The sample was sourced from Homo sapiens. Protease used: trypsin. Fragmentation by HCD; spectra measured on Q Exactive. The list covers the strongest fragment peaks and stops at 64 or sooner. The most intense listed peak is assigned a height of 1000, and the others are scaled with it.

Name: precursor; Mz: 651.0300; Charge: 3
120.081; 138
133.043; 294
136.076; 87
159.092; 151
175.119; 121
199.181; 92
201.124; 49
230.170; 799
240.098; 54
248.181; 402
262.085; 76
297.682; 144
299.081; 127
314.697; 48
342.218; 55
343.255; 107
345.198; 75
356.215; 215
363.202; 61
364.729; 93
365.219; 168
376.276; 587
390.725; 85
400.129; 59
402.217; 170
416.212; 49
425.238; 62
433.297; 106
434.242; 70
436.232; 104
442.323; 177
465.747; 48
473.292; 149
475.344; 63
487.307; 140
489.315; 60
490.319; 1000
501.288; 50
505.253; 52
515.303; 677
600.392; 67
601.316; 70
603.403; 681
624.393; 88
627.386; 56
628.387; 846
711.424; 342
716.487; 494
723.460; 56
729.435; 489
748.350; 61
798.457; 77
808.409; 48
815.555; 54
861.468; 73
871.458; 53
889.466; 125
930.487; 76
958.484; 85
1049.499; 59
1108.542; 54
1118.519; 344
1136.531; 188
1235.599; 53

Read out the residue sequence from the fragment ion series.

Converting the precursor at m/z 651.0300 (3+) to neutral mass gives 1950.068 Da.

y series, C-terminal end first, starting from the mass of water plus a proton (19.018):
y1 376.276: +357.258 = K(+229.16)
y2 490.319: +114.043 = N
y3 603.403: +113.084 = L/I
y4 716.487: +113.084 = L/I
y5 815.555: +99.068 = V
The gap from the last y ion to the whole peptide (MH+) is 1135.52, which corresponds to a stretch that the mass alone does not identify

We read the b series from the N-terminus, starting from a proton (1.007):
b1 345.198: +344.191 = D with the terminal +229.16
b2 402.217: +57.019 = G
b3 515.303: +113.086 = L/I
b4 628.387: +113.084 = L/I
b5 729.435: +101.048 = T
b6 889.466: +160.031 = C(+57.02)
b7 1049.499: +160.033 = C(+57.02)
b8 1136.531: +87.032 = S
b9 1235.599: +99.068 = V

The matched peptide is [+229.1629]-DGLLTC[+57.0215]C[+57.0215]SVLINK[+229.1629], calculated mass 1950.068 Da. The masses do not tell L from I, so that choice is not read from the ladders.

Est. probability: 99%
Annotation:
  133.043 imm C(cam)
  230.170 cleaved tag
  262.085 int TC[+57.0215]
  345.198 b1
  376.276 y1
  402.217 b2
  473.292 y2-NH3
  487.307 a3
  490.319 y2
  515.303 b3
  600.392 a4
  603.403 y3
  628.387 b4
  711.424 b5-H2O
  716.487 y4
  729.435 b5
  815.555 y5
  861.468 a6
  871.458 b6-H2O
  889.466 b6
  1049.499 b7
  1118.519 b8-H2O
  1136.531 b8
  1235.599 b9